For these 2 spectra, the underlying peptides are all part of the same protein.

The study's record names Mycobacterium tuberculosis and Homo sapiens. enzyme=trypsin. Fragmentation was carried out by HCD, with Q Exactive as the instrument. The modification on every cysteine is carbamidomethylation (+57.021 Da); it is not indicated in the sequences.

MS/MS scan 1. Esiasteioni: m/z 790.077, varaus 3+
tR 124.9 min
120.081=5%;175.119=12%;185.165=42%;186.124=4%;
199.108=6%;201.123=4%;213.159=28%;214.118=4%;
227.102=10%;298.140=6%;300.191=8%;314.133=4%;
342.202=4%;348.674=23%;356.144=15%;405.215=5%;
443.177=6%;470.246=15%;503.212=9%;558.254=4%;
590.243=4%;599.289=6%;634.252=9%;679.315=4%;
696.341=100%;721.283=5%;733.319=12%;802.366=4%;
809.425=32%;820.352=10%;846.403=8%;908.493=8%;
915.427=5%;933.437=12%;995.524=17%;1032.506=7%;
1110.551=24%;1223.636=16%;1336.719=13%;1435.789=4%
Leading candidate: VLSPEEFMVLLDSVLPESAHR [near certain]
Interpreted peaks:
120.081=5% <imm. F>;175.119=12% <y1+>;185.165=42% <a2+>;186.124=4% <unknown>;
199.108=6% <int. PE-CO>;201.123=4% <int. LS>;213.159=28% <b2+>;214.118=4% <unknown>;
227.102=10% <int. PE>;298.140=6% <unknown>;300.191=8% <b3+>;314.133=4% <int. SPE>;
342.202=4% <int. LLD>;348.674=23% <y6++>;356.144=15% <int. PEE>;405.215=5% <y7++>;
443.177=6% <int. SPEE>;470.246=15% <y4+>;503.212=9% <int. PEEF>;558.254=4% <unknown>;
590.243=4% <unknown>;599.289=6% <y5+>;634.252=9% <int. PEEFM>;679.315=4% <y6-NH3+>;
696.341=100% <y6+>;721.283=5% <unknown>;733.319=12% <int. PEEFMV>;802.366=4% <unknown>;
809.425=32% <y7+>;820.352=10% <unknown>;846.403=8% <unknown>;908.493=8% <y8+>;
915.427=5% <b8-H2O+>;933.437=12% <b8+>;995.524=17% <y9+>;1032.506=7% <b9+>;
1110.551=24% <y10+>;1223.636=16% <y11+>;1336.719=13% <y12+>;1435.789=4% <y13+>

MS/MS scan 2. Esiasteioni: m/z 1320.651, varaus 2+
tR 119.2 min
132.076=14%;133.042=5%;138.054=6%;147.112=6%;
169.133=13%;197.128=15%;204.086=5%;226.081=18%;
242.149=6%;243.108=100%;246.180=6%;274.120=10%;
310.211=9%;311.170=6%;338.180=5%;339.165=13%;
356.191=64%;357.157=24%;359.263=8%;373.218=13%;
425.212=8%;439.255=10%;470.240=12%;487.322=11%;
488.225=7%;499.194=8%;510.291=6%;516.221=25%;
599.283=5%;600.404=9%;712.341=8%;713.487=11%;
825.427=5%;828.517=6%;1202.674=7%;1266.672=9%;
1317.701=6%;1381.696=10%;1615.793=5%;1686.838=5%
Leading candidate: NQLCPVIEASFN[Deamidated]GM[Oxidation]YADLLQLVK [near certain]
Interpreted peaks:
132.076=14% <unknown>;133.042=5% <imm. C(cam)>;138.054=6% <unknown>;147.112=6% <y1+>;
169.133=13% <int. PV-CO>;197.128=15% <int. PV>;204.086=5% <unknown>;226.081=18% <b2-NH3+>;
242.149=6% <int. QL>;243.108=100% <b2+>;246.180=6% <y2+>;274.120=10% <int. LC>;
310.211=9% <int. PVI>;311.170=6% <unknown>;338.180=5% <b3-H2O+>;339.165=13% <b3-NH3+>;
356.191=64% <b3+>;357.157=24% <int. CPV>;359.263=8% <y3+>;373.218=13% <unknown>;
425.212=8% <unknown>;439.255=10% <int. PVIE>;470.240=12% <int. LCPV>;487.322=11% <y4+>;
488.225=7% <a4+>;499.194=8% <b4-NH3+>;510.291=6% <int. PVIEA>;516.221=25% <b4+>;
599.283=5% <unknown>;600.404=9% <y5+>;712.341=8% <b6+>;713.487=11% <y6+>;
825.427=5% <b7+>;828.517=6% <y7+>;1202.674=7% <y11-CH4SO+>;1266.672=9% <y11+>;
1317.701=6% <y12-CH4SO+>;1381.696=10% <y12+>;1615.793=5% <y14+>;1686.838=5% <y15+>

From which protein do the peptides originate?
BPI fold-containing family B member 1 (BPIFB1, Q8TDL5, Homo sapiens).

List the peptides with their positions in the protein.
NQLCPVIEASFNGMYADLLQLVK (198-220), VLSPEEFMVLLDSVLPESAHR (296-316).

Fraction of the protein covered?
Coverage by residue: 44 of 484 (9%).